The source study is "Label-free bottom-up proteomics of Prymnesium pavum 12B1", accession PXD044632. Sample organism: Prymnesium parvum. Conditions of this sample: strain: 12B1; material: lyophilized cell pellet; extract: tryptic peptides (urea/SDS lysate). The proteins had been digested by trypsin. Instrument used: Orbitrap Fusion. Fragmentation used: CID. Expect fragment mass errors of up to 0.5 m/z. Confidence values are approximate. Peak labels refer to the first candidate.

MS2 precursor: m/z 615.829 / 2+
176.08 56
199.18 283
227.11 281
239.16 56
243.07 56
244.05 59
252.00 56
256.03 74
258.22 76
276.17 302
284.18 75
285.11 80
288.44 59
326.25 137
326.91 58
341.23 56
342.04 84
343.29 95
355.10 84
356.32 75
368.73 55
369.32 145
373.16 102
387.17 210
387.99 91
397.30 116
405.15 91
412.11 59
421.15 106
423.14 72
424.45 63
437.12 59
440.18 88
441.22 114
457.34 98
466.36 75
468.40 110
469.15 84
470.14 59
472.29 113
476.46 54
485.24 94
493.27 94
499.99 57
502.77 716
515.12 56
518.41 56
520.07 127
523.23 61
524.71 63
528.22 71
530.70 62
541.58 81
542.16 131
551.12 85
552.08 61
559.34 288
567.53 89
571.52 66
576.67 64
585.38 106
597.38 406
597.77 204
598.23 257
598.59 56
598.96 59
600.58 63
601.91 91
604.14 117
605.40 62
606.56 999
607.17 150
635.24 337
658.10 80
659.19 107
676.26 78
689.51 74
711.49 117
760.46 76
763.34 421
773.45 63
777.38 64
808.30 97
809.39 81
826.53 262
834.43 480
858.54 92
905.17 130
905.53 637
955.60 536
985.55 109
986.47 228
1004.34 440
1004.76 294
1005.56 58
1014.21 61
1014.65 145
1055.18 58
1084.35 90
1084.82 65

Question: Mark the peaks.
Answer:
  276.17 y2
  405.15 y3
  520.07 y4
  635.24 y5
  763.34 y6
  834.43 y7
  905.53 y8
  1004.34 y9
  502.77 y9^2
  559.34 y10^2
  227.11 b2
  326.25 b3
  397.30 b4
  468.40 b5
  711.49 b7
  826.53 b8
  955.60 b9
  258.22 y2-H2O
  387.17 y3-H2O
  986.47 y9-H2O
  199.18 a2
  369.32 a4
  606.56 precursor-H2O^2

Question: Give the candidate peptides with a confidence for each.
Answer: ILVAAKDDEEK
Match probability: 0.99

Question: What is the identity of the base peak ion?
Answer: The m/z 606.56 peak is precursor-H2O^2, meaning the whole peptide after loss of water.